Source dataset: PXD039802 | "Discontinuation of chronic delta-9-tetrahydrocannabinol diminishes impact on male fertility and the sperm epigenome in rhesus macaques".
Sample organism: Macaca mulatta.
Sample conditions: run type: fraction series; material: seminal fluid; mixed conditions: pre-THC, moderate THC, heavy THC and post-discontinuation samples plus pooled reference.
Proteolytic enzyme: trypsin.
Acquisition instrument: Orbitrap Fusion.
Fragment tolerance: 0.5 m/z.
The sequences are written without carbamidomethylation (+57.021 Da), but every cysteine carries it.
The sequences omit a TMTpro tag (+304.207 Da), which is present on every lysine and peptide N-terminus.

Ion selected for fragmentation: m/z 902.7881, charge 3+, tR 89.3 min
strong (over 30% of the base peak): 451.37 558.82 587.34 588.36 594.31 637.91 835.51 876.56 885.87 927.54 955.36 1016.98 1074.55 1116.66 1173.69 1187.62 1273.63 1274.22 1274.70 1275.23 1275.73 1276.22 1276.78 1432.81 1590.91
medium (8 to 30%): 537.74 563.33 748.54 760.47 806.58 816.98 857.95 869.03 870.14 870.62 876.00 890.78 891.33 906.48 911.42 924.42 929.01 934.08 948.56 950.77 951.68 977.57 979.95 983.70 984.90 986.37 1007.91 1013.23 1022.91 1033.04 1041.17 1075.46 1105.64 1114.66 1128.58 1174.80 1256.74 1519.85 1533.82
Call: EEFCGFLSSATGPLASCHK (99%)
Chemical formula: C106[13C]14H186N26[15N]4O36S2; Calculated monoisotopic mass: 2705.3439 Da; Intensity explained: 50%; Backbone bonds with an ion: 12 of 18; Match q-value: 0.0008; Observed mass: 2705.342 Da
Ion assignments: y_9 at 1274.70, b_6 at 1074.55, y_4 at 835.51, b_7 at 1187.62, y_7 at 1116.66, y_8 2+ at 587.34, y_8 at 1173.69, b_5 or b_15-H2O 2+ at 927.54, y_1 at 451.37, y_9 2+ at 637.91, y_7 2+ at 558.82, y_11 at 1432.81, y_14 3+ or b_7 2+ at 594.31, b_12 at 1590.91, b_11 at 1533.82, y_3 at 748.54, y_5 at 906.48, y_12 2+ at 760.47, y_8 iso1 at 1174.80, b_16 2+ at 979.95, b_2 at 563.33, y_13 2+ at 816.98, y_14 2+ at 890.78, y_12 at 1519.85, y_9-H2O or b_8-H2O at 1256.74, b_6 iso1 at 1075.46